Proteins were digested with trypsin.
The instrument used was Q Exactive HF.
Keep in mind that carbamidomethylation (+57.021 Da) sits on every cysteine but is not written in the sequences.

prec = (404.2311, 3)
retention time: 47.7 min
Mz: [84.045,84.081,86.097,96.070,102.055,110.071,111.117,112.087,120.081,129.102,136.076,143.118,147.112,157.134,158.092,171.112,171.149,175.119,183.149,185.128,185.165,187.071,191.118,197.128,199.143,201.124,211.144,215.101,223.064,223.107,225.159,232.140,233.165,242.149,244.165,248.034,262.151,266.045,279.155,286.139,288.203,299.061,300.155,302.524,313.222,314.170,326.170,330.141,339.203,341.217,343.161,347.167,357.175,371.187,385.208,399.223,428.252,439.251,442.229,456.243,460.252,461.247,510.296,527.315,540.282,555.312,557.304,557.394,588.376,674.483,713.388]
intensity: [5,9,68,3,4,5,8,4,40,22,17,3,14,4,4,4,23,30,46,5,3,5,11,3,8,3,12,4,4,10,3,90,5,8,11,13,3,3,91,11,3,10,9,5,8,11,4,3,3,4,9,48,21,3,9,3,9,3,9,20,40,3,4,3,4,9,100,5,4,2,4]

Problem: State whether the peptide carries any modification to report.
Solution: No, none to report.

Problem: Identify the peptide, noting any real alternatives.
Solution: {"VVDALGVPIDGR": 0.99}

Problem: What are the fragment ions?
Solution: imm. L/I at 86.097, imm. R-NH3 at 112.087, int. LG-CO at 143.118, int. AL-CO at 157.134, y1-NH3+ at 158.092, int. LG at 171.112, a2+ at 171.149, y1+ at 175.119, int. PI-CO at 183.149, int. AL at 185.128, int. DA at 187.071, int. VP at 197.128, b2+ at 199.143, int. PI at 211.144, int. VD at 215.101, y2+ at 232.140, int. ALG at 242.149, y5++ at 279.155, int. VDA at 286.139, int. DAL at 300.155, b3+ at 314.170, int. PID at 326.170, y3-NH3+ at 330.141, int. ALGV at 341.217, y3+ at 347.167, int. DALG at 357.175, b4+ at 385.208, int. VDAL at 399.223, y4+ at 460.252, a6+ at 527.315, y5-NH3+ at 540.282, b6+ at 555.312, y5+ at 557.304, y7+ at 713.388

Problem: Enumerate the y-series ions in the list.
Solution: y1, y2, y3, y4, y5 and y7.

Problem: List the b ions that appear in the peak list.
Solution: b2, b3, b4 and b6.

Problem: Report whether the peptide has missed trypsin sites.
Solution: No, none.

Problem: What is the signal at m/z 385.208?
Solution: What appears at m/z 385.208 is b4+, namely the first 4 residues (VVDA), charge 1+.